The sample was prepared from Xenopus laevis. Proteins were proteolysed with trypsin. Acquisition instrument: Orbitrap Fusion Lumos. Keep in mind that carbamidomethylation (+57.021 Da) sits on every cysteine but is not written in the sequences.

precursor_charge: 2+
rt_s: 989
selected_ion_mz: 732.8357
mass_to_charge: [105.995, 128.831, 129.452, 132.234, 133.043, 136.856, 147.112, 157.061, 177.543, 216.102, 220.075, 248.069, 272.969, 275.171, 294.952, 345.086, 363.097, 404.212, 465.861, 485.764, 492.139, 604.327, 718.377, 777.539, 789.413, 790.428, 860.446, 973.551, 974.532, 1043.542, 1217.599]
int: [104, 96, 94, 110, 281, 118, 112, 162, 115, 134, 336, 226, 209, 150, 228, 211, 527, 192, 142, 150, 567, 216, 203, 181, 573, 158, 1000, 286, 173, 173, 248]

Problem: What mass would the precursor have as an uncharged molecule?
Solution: 1463.657 Da, found by subtracting 1.00728 from the m/z and multiplying the difference by 2.

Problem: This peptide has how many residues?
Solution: Its length is 13 residues.

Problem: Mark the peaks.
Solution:
* 147.112 = y1 +K
* 275.171 = y2 +Q
* 404.212 = y3 +E
* 604.327 = y5 +SL
* 718.377 = y6 +N
* 789.413 = y7 +A
* 860.446 = y8 +A
* 1217.599 = y11 +DEI
* 248.069 = b2 +CS
* 363.097 = b3 +D
* 492.139 = b4 +E
* 345.086 = b3-H2O
* 133.043 = a1
* 220.075 = a2

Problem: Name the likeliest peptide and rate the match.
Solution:
#1 CSDEIAANSLEQK, probability 0.99

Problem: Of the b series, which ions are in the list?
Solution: b2, b3 and b4.

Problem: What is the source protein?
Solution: Centromere protein S (cenps, Q6NRI8), residues 95 to 107.